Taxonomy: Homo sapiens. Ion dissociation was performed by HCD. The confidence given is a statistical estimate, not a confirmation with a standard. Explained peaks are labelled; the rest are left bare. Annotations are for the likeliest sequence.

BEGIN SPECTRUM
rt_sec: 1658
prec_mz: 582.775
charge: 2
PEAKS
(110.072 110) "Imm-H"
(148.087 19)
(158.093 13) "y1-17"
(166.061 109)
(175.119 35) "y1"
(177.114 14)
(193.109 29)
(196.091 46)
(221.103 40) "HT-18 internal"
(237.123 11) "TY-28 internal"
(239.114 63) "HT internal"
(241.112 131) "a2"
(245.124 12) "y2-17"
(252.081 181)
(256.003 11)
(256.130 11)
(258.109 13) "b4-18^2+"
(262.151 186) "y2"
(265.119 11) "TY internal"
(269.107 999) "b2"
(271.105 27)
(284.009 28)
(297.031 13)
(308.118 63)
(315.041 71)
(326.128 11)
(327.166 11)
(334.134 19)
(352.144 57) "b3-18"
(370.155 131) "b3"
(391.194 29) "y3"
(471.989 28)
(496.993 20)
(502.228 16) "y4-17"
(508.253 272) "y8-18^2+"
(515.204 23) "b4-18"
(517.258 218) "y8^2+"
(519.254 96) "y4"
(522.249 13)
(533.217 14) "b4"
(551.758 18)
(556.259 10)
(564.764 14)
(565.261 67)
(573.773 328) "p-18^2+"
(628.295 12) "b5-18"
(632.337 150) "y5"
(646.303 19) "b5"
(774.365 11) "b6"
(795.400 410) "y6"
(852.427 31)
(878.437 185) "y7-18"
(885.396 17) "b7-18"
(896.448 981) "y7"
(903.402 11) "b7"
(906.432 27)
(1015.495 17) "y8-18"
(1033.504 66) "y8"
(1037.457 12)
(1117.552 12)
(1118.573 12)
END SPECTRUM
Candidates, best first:
1) MHTYIQESR: firm, 99%
Explained intensity: 84%
Bond coverage: 8 of 8
Protein match: Leucine-rich repeat-containing protein 39 (LRRC39, Q96DD0)
Position in protein: 306-314
Species: Homo sapiens
Observed mass: 1163.535 Da
Residues whose order the peaks leave open: none